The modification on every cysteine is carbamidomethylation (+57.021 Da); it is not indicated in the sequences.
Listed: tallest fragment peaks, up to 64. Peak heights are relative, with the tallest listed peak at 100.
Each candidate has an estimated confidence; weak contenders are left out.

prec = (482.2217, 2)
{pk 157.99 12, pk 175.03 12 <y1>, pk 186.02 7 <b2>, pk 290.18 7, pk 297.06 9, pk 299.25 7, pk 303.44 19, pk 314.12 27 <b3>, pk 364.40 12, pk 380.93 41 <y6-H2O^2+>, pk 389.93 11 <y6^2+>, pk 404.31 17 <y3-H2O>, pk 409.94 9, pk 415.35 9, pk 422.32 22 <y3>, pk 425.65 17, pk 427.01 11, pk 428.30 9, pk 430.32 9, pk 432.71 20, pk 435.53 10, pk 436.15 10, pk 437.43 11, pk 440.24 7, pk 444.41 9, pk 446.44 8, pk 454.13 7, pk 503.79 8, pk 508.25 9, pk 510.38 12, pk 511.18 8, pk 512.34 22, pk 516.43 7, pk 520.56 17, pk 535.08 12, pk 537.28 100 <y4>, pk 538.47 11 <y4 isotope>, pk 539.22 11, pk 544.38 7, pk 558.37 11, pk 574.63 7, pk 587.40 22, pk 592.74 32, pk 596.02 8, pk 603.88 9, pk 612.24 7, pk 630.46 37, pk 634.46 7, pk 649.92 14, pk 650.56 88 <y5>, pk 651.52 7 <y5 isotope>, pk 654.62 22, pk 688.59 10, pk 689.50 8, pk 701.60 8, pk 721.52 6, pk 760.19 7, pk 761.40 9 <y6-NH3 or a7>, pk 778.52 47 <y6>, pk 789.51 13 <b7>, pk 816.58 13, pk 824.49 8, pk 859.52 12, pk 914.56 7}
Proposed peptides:
- NAQLDCSR - 0.99
Molecular formula: C36H62N14O15S; Theoretical neutral mass: 962.4240 Da; Matched intensity: 42%; Measured neutral mass: 962.429 Da

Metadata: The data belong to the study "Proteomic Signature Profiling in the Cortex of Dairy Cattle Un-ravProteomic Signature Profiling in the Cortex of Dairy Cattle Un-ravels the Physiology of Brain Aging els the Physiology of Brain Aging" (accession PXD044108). The material is from Bos taurus. Experimental condition: material: brain cortex; health: healthy; treatment: aged (16-24 years). enzyme=trypsin. Instrument used: LTQ Orbitrap. Fragmentation used: CID. Fragment tolerance: 0.5 m/z.